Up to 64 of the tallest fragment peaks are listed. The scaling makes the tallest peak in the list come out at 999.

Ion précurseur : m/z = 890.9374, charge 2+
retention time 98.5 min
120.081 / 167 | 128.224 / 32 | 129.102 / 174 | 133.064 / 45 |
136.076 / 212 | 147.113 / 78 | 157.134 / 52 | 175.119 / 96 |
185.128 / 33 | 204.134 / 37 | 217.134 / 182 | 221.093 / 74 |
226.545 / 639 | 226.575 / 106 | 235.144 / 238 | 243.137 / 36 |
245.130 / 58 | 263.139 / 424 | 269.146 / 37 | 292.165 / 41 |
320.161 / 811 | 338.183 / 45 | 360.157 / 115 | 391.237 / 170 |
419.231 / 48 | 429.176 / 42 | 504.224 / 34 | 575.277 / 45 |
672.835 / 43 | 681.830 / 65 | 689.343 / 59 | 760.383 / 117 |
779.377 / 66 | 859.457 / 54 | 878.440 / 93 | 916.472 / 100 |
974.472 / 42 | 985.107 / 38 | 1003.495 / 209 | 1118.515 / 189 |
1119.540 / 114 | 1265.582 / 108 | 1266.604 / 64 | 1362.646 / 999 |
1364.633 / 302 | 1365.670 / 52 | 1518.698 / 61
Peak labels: 1362.646 y12 | 320.161 b3 | 263.139 b2 | 235.144 a2 | 136.076 imm Y | 1003.495 y9 | 1118.515 y10 | 391.237 a4 | 120.081 imm F | 760.383 y6 | 360.157 int. PFD | 1265.582 y11 | 916.472 y8 | 175.119 y1 | 221.093 int. YG | 681.830 y12²⁺ | 689.343 y5 | 245.130 b2-H2O | 859.457 y7 | 419.231 b4 | 338.183 y2 | 672.835 y12-H2O²⁺ | 292.165 a3
Match: VYGVPFDSGVAGFFYR
P(correct): 0.99
Mods: none; Monoisotopic mass: 1779.8621 Da; Explained intensity: 65%; Bonds covered: 12 of 15; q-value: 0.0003; Observed mass: 1779.860 Da; Residues the ladder does not order: V1-Y2, G12-F14

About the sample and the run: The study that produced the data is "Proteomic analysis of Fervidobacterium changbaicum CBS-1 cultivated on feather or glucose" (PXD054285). Sample source (organism): Fervidobacterium changbaicum. Bead-beating protein extraction, short SDS-PAGE migration, single band excision, cysteine alkylation, trypsin digestion; Exploris 480 data-dependent acquisition, label-free spectral counting. Digestion of the proteins employed trypsin. Instrument | Orbitrap Exploris 480.